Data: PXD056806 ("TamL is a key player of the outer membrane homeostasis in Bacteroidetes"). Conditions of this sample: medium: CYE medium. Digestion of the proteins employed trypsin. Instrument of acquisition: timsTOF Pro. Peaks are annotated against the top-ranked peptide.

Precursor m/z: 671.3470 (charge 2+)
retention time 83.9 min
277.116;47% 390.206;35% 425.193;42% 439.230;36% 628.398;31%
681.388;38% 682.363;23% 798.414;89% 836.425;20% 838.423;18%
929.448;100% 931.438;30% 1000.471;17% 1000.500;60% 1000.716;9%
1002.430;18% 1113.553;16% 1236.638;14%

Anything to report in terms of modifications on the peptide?
No, none.

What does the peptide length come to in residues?
A total of 11 residues.

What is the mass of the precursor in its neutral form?
1340.679 Da; that is (m/z − 1.00728) times 2.

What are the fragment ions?
ion	m/z
y6	798.414
b7	838.423
y7	929.448
y8	1000.471
y9	1113.553

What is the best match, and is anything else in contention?
DILAMFFEVEK (prob. 0.90)